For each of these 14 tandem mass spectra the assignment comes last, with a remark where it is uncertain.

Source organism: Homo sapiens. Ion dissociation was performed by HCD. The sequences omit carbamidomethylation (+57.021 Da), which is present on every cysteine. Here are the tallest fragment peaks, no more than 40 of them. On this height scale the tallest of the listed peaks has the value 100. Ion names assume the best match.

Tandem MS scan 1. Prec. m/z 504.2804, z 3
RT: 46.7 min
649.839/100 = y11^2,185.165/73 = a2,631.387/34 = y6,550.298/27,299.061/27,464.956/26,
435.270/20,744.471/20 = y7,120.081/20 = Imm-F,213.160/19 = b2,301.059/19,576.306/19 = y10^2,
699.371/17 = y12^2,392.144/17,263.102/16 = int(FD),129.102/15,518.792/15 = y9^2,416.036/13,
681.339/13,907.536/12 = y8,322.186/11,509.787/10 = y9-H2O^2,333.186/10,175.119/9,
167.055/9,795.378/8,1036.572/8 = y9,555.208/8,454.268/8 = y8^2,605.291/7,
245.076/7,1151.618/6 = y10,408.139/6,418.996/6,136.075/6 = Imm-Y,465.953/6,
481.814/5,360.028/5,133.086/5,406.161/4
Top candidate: LVFDEYLKTTGKP
How sure: fairly confident
Also possible: nothing close
Monoisotopic mass: 1509.8079 Da
Order not fixed by the main ion series: K8-P13

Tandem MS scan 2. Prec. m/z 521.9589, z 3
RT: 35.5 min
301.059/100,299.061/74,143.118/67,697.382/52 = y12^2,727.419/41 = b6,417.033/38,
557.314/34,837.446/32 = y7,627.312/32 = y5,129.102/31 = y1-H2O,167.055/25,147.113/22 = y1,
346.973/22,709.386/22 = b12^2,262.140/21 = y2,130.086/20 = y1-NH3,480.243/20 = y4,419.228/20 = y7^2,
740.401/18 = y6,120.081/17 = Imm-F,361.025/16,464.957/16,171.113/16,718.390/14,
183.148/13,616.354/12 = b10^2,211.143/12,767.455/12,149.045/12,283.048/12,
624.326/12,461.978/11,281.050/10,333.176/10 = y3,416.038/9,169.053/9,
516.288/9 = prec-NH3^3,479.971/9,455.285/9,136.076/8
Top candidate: (+42.01)-QSVKNKPLFFADK
How sure: fairly confident
Also possible: nothing close
Monoisotopic mass: 1562.8457 Da
Order not fixed by the main ion series: S2-K6

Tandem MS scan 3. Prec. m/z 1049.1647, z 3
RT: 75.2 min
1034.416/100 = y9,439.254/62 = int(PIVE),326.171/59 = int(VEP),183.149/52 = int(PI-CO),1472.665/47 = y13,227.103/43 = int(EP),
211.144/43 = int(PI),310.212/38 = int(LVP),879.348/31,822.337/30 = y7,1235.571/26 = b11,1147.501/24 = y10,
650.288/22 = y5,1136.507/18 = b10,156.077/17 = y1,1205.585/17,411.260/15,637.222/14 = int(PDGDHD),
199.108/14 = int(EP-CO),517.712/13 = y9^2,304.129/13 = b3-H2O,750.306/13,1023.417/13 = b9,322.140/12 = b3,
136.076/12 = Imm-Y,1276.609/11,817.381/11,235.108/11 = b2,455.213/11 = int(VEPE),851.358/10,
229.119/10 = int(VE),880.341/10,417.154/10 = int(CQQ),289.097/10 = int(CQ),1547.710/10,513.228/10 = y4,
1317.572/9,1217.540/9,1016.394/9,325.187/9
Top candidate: YASICQQN(+0.98)GLVPIVEPEVIPDGDHDLEH
How sure: leaning
Also possible: YASICQ(+0.98)QNGLVPIVEPEVIPDGDHDLEH (doubtful); YASICQQ(+0.98)NGLVPIVEPEVIPDGDHDLEH (doubtful)

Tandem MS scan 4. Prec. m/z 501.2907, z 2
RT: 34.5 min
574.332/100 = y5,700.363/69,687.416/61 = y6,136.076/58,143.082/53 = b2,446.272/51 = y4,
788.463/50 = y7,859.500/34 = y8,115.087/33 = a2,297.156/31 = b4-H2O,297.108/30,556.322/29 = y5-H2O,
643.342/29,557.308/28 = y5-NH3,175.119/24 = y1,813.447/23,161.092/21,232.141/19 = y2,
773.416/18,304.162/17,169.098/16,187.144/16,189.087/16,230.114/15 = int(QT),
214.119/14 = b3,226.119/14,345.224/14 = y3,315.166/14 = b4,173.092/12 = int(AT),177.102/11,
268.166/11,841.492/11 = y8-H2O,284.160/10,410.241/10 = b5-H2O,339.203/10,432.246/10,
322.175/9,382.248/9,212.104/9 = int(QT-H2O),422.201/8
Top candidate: AAATIQTIGR
How sure: confident
Also possible: nothing close
Monoisotopic mass: 1000.5665 Da
Order not fixed by the main ion series: none

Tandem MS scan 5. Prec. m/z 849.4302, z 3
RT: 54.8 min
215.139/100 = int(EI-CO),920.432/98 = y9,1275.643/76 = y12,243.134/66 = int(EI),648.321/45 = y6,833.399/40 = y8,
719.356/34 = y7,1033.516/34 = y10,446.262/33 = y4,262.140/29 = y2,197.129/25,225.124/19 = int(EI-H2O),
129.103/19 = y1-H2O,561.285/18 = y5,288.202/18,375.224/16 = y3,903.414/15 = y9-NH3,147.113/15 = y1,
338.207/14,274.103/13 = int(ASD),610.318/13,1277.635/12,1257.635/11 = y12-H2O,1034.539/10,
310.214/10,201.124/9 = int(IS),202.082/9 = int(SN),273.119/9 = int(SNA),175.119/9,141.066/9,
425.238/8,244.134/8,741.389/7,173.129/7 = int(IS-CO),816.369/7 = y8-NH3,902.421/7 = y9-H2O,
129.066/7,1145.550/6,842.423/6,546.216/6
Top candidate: FYSNKEIFLQELISNASDALDK as its M+1 isotope
How sure: tentative
Also possible: FYSN(+0.98)KEIFLQELISNASDALDK (doubtful); FYSNKEIFLQ(+0.98)ELISNASDALDK (doubtful)

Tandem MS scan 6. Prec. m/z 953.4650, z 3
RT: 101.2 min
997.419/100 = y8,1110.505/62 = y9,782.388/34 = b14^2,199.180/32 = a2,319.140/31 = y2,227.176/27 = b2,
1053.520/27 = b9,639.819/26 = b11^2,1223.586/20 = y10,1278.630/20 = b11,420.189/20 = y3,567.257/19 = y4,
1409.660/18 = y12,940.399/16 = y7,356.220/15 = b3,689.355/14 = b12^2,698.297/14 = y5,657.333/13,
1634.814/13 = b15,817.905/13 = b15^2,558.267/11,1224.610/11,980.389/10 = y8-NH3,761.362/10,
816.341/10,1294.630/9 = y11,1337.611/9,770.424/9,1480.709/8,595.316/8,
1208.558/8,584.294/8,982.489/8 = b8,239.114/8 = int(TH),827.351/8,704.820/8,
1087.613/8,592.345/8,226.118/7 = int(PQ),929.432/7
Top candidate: LLEMNLMHAPQVADAILGNQMFTHY as its M+1 isotope
How sure: fairly confident
Also possible: nothing close
Monoisotopic mass: 2856.3761 Da
Order not fixed by the main ion series: M4-H8, P10-Q11, N19-Q20, H24-Y25

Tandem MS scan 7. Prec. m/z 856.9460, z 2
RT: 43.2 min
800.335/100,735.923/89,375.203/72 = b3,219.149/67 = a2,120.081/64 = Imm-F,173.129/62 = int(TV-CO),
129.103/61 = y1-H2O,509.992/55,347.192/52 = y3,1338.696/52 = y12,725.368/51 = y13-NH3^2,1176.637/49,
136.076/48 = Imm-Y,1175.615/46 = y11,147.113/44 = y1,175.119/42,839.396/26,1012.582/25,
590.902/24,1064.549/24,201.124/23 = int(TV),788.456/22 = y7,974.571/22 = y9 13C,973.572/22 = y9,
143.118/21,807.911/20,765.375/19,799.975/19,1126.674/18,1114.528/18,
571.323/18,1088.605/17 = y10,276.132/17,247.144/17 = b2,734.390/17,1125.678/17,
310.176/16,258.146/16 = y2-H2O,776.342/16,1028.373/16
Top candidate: VFQYSDGKLQTVAEK
How sure: confident
Also possible: nothing close
Monoisotopic mass: 1711.8781 Da
Order not fixed by the main ion series: V1-F2, G7-K8, L9-V12, A13-E14

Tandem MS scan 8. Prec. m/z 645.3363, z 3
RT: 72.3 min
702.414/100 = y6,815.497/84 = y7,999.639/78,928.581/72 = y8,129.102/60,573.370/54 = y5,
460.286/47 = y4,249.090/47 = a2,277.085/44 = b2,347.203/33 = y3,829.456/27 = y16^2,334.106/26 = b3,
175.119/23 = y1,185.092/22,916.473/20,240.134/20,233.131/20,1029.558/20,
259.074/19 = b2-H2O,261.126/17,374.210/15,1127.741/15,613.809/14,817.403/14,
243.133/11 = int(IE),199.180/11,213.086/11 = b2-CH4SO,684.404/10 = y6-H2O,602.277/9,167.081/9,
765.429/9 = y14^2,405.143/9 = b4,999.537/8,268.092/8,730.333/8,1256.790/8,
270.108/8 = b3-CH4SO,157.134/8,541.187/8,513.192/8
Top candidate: M(+15.99)EGAGTDEKALIEILATR
How sure: confident
Also possible: nothing close
Monoisotopic mass: 1932.9826 Da
Order not fixed by the main ion series: M1-E2, G5-A10, A16-T17

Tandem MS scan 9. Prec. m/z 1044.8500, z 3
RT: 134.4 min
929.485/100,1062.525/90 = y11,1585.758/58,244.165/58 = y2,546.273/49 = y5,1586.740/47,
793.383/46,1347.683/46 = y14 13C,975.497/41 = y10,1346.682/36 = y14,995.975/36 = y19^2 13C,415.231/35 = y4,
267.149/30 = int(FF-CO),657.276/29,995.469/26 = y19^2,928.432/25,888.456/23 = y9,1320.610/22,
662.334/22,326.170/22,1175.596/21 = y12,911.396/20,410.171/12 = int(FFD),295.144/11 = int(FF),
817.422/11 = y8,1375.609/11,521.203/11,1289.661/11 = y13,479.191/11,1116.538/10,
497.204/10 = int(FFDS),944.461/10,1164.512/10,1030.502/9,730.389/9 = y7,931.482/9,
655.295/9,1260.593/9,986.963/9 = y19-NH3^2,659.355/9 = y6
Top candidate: LVVYPWTQRFFDSFGNLSSASAIMGNPK
How sure: fairly confident
Also possible: nothing close
Monoisotopic mass: 3131.5539 Da
Order not fixed by the main ion series: L1-R9, F10-F14, G25-N26, P27-K28

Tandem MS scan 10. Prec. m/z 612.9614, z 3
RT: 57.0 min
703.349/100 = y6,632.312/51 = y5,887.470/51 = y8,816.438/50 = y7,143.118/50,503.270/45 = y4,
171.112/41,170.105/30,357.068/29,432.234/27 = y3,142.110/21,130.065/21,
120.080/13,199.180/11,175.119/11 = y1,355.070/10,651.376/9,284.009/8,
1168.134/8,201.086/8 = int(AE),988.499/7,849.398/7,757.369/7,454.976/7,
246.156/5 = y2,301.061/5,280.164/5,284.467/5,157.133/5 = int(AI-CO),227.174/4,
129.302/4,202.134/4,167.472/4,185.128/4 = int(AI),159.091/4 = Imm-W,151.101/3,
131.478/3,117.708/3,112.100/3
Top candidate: (+43.01)-VCMLSNTTAIAEAWAR
How sure: confident
Also possible: nothing close
Monoisotopic mass: 1835.8658 Da
Order not fixed by the main ion series: V1-T8

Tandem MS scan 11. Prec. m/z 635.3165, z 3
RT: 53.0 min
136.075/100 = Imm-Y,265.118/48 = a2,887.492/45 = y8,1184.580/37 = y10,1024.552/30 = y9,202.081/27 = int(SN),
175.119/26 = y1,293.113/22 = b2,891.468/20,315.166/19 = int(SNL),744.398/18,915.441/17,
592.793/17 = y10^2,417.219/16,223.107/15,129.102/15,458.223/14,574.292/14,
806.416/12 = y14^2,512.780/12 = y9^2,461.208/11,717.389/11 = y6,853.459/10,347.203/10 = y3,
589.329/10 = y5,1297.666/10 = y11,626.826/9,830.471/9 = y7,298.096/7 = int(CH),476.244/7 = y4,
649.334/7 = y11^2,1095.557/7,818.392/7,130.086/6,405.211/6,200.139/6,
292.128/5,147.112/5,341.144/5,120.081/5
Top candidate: YESNLICHGLQLEATR
How sure: confident
Also possible: nothing close
Monoisotopic mass: 1902.9258 Da
Order not fixed by the main ion series: Y1-E2, S3-L5, A14-T15

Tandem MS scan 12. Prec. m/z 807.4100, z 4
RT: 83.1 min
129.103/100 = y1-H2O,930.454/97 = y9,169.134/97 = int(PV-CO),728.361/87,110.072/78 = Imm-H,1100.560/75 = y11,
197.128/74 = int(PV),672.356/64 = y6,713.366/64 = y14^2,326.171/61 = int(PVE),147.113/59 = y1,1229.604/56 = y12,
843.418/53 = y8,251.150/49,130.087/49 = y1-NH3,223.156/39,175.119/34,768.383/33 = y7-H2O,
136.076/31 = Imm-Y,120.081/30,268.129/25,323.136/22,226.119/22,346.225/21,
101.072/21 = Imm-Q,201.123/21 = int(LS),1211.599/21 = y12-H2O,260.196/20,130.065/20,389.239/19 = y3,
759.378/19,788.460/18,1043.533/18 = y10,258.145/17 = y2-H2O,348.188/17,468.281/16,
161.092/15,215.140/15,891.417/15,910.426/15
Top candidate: VHYGGVQN(+0.98)LCSRLKTSPVEGLSGNPADLEK
How sure: tentative
Also possible: VHYGGVQ(+0.98)NLCSRLKTSPVEGLSGNPADLEK (doubtful); VHYGGVQNLCSRLKTSPVEGLSGNPADLEK as its M+1 isotope (doubtful)

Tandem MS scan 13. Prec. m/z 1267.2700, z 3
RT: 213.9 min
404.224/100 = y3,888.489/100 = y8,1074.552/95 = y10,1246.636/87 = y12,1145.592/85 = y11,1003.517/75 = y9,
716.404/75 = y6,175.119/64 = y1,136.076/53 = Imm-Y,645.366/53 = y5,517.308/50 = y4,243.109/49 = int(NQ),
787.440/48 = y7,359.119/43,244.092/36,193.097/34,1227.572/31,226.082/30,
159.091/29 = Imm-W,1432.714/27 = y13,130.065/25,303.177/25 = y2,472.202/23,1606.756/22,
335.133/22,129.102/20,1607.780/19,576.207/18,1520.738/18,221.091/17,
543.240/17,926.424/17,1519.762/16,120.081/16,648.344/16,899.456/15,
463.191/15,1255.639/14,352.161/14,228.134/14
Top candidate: HNQYAYDGKDYIALN(+0.98)EDLRSWTAADTAAQITQR
How sure: doubtful
Also possible: HN(+0.98)QYAYDGKDYIALNEDLRSWTAADTAAQITQR (doubtful); HNQ(+0.98)YAYDGKDYIALNEDLRSWTAADTAAQITQR (doubtful); HNQYAYDGKDYIALNEDLRSWTAADTAAQITQR as its M+1 isotope (doubtful)

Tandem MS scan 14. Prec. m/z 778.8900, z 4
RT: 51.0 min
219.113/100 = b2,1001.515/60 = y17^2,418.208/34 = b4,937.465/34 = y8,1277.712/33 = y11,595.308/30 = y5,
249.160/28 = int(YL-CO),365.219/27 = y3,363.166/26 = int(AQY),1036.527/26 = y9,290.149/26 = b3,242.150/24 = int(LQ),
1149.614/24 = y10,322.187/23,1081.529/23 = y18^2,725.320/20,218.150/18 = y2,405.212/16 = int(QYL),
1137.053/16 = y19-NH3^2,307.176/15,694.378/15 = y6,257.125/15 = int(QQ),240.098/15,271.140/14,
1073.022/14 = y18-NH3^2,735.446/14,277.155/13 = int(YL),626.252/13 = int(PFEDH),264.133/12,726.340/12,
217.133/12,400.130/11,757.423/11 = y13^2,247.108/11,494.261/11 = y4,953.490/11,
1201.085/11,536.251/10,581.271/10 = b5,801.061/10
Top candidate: AFAQYLQQCPFEDHVKLVNEVTEFAK as its M+1 isotope
How sure: fairly confident
Also possible: nothing close
Monoisotopic mass: 3110.5172 Da
Order not fixed by the main ion series: A1-F2, L6-Q8, P10-D13, H14-V15, N19-E20, A25-K26